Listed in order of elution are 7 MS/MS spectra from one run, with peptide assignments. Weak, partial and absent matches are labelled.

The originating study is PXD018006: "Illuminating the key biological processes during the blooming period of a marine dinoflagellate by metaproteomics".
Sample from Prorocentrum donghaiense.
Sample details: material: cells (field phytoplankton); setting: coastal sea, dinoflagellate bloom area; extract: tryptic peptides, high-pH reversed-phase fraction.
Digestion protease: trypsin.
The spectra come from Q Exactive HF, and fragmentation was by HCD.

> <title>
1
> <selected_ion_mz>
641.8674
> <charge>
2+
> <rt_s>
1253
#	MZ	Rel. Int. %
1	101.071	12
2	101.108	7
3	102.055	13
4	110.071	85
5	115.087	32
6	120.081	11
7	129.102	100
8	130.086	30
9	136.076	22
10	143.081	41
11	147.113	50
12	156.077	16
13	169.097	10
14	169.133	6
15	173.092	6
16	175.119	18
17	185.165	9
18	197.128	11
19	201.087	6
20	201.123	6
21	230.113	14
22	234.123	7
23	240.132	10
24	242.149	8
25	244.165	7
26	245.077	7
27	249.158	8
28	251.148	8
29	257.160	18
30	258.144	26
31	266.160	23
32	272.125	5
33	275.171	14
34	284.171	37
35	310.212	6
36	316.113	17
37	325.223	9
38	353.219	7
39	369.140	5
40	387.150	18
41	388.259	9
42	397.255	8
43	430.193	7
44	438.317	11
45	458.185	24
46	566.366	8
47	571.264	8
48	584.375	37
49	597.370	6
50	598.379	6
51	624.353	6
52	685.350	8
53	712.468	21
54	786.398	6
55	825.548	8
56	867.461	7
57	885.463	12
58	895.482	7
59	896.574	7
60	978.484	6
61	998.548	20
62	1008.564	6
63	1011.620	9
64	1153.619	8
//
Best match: KGAEDAITVLHK selected as M+1 [99%]
Ions assigned:
ion	m/z
y1	147.113
y2	284.171
y3	397.255
y5	597.370
y11	1153.619
b3	257.160
b7	685.350
b8	786.398
b9	885.463
b10	998.548
y1-H2O	129.102
y1-NH3	130.086
y2-H2O	266.160
b2-NH3	169.097
b3-NH3	240.132
b9-H2O	867.461
a1	101.108
internal-AED	316.113
internal-AEDA	387.150
imm E	102.055
imm H	110.071

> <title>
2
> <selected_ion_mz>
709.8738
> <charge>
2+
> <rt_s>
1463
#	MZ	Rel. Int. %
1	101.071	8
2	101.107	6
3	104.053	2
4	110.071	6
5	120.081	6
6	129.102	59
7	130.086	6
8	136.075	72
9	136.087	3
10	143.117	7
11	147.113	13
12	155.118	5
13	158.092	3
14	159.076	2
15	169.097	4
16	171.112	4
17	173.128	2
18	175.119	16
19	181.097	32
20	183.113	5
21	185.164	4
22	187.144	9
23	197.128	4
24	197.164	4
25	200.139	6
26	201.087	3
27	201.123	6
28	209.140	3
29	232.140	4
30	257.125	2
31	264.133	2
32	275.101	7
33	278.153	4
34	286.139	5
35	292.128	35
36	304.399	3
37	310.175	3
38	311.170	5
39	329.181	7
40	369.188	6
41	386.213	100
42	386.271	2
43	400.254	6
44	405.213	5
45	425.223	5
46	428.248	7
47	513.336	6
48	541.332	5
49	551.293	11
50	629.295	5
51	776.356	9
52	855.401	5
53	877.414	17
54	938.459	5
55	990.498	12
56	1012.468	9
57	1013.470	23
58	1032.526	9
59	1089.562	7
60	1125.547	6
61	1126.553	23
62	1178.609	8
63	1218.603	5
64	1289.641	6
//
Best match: KAEVLTFQDPGGR selected as M+1 [99%]
Ions assigned:
ion	m/z
y1	175.119
y2	232.140
y4	386.213
y6	629.295
y7	776.356
y8	877.414
y9	990.498
y10	1089.562
y11	1218.603
y12	1289.641
b2	200.139
b3	329.181
b4	428.248
b5	541.332
b9	1032.526
y1-NH3	158.092
y4-NH3	369.188
b2-NH3	183.113
b3-H2O	311.170
a1	101.107
a4	400.254
a5	513.336
imm Q	101.071
imm F	120.081

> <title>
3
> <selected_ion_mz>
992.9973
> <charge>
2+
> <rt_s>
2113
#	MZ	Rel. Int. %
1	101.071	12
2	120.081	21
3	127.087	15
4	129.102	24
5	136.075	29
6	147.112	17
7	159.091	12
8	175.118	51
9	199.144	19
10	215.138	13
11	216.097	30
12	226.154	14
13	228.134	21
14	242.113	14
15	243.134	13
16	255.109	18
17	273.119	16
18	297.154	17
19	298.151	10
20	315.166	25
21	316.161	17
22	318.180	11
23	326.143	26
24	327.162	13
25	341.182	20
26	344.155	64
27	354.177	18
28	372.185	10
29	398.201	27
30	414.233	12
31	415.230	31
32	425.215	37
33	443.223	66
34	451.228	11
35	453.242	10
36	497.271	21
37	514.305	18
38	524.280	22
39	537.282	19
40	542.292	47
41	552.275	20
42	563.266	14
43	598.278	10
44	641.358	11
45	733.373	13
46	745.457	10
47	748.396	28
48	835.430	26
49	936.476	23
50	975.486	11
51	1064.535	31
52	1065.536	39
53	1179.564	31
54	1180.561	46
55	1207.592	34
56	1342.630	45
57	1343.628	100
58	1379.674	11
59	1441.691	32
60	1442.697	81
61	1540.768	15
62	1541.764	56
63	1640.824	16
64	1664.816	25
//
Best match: GASGAVVVYDQTSPVTFER selected as M+2 [98%]
Ions assigned:
ion	m/z
y1	175.118
y3	451.228
y4	552.275
y6	748.396
y7	835.430
y8	936.476
y9	1064.535
y10	1179.564
y11	1342.630
y12	1441.691
y13	1540.768
b3	216.097
b4	273.119
b5	344.155
b6	443.223
b7	542.292
b8	641.358
b4-H2O	255.109
b5-H2O	326.143
b6-H2O	425.215
b7-H2O	524.280
a2	101.071
a5	316.161
a6	415.230
internal-VV	199.144
internal-GAV	228.134
internal-SGAV	315.166
imm F	120.081
imm Y	136.075
y9 isotope	1065.536
y10 isotope	1180.561
y11 isotope	1343.628
y12 isotope	1442.697
y13 isotope	1541.764

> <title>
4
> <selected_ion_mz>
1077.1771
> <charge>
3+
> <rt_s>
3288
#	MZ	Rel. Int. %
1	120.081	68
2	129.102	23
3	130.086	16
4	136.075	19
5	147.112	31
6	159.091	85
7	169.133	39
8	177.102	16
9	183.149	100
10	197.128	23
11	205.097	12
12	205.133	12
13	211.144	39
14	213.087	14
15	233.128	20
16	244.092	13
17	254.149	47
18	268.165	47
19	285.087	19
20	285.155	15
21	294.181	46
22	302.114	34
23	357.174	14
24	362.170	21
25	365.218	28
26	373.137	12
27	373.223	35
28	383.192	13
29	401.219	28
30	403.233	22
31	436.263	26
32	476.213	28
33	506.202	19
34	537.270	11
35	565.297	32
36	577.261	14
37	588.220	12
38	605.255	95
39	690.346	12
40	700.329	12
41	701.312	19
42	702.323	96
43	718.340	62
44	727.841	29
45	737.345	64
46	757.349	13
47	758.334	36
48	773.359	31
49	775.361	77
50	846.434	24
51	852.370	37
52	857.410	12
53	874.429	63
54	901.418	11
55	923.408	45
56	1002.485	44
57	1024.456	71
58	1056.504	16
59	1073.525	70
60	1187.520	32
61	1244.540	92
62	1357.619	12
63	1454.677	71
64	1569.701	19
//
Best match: AFENELGVQAPLGFWDPIGYTADGDEAAFK selected as M+1 [85%]
Ions assigned:
ion	m/z
y1	147.112
y2	294.181
y3	365.218
y5	565.297
y7	737.345
y8	852.370
y9	923.408
y10	1024.456
y11	1187.520
y12	1244.540
y13	1357.619
y14	1454.677
y14++	727.841
y15	1569.701
y1-H2O	129.102
y1-NH3	130.086
internal-ADG	244.092
internal-PLG	268.165
internal-GVQ	285.155
internal-NEL	357.174
internal-ENE	373.137
internal-DPIG	383.192
internal-GFWD	506.202
imm F	120.081
imm Y	136.075
imm W	159.091

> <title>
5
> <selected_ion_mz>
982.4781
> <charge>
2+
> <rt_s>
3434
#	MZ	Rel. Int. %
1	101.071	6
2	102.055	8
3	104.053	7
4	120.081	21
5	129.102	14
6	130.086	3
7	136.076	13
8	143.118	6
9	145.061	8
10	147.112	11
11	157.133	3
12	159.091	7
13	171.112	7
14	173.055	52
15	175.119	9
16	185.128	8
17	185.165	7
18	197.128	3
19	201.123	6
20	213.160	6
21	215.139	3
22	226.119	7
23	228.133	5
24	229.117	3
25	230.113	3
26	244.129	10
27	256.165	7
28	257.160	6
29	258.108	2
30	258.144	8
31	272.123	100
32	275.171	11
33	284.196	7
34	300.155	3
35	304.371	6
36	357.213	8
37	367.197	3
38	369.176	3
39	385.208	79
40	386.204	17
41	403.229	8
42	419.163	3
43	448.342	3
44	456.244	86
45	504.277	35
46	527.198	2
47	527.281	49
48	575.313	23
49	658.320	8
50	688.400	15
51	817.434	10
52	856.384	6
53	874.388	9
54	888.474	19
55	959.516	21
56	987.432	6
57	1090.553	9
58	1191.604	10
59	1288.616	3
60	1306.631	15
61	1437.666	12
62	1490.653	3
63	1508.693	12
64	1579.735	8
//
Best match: (carb)-EVIAAMDTMAAELATQQK [90%]
Ions assigned:
ion	m/z
y1	147.112
y2	275.171
y3	403.229
y4	504.277
y5	575.313
y6	688.400
y7	817.434
y8	888.474
y9	959.516
y10	1090.553
y11	1191.604
y12	1306.631
y13	1437.666
y14	1508.693
y15	1579.735
b1	173.055
b2	272.123
b3	385.208
b4	456.244
b5	527.281
b6	658.320
b8	874.388
y1-H2O	129.102
y1-NH3	130.086
y2-H2O	257.160
y2-NH3	258.144
y3-NH3	386.204
y12-H2O	1288.616
b3-H2O	367.197
b8-H2O	856.384
b9-H2O	987.432
a1	145.061
a2	244.129
a3	357.213
internal-IA-CO	157.133
internal-IA	185.128
internal-VI-CO	185.165
internal-VI	213.160
internal-TQ	230.113
internal-IAA	256.165
internal-VIA	284.196
imm Q	101.071
imm E	102.055
imm M	104.053

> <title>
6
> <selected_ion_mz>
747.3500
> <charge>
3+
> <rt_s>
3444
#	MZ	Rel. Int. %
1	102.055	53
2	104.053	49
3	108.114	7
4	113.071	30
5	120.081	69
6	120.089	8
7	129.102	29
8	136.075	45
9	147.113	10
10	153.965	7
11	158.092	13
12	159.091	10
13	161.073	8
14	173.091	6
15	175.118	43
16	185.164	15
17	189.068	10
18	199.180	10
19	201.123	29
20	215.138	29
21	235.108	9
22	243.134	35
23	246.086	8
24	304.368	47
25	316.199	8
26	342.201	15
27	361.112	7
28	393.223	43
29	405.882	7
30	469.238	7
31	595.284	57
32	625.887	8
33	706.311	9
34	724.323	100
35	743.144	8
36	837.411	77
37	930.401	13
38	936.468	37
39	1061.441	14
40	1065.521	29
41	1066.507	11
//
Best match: GMGDEAGGVVGMLEVIESDFAR selected as M+1 [99%]
Ions assigned:
ion	m/z
y1	175.118
y3	393.223
y5	595.284
y6	724.323
y7	837.411
y8	936.468
y9	1065.521
b2	189.068
b3	246.086
b4	361.112
b11	930.401
b12	1061.441
y1-NH3	158.092
y6-H2O	706.311
a2	161.073
internal-LE-CO	215.138
internal-LE	243.134
internal-LEV	342.201
imm E	102.055
imm M	104.053
imm F	120.081

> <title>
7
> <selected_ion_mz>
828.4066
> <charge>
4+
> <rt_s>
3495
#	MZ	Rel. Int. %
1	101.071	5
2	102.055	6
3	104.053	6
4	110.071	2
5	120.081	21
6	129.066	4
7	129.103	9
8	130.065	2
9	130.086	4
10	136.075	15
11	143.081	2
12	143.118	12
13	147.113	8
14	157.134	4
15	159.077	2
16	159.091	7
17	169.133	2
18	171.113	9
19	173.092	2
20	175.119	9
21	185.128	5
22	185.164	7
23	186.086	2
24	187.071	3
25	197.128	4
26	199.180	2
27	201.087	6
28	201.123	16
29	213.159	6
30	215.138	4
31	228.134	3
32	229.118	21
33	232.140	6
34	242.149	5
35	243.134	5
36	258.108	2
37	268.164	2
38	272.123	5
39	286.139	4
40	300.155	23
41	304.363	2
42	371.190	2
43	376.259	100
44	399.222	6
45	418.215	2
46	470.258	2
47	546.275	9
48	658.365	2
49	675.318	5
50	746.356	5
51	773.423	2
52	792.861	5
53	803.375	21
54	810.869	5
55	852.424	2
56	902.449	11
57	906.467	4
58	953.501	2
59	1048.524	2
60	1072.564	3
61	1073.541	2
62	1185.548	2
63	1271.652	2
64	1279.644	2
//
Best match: DLAVAYEDSGIDLLDNGQFAQGLVGAEGAWGR selected as M+3 [75%]; else DLAVAYEDSGIDLLDN(deam)GQFAQGLVGAEGAWGR selected as M+2 [10%]
Deamidation and a 13C precursor both add about 1 Da.
Ions assigned (first sequence):
ion	m/z
y1	175.119
y2	232.140
y3	418.215
y5	546.275
y6	675.318
y7	746.356
y8	803.375
y9	902.449
y11	1072.564
y13	1271.652
b2	229.118
b3	300.155
b4	399.222
b5	470.258
a2	201.123
internal-VGA	228.134
internal-AVA	242.149
internal-GAE	258.108
internal-GID	286.139
imm Q	101.071
imm E	102.055
imm F	120.081
imm Y	136.075
imm W	159.091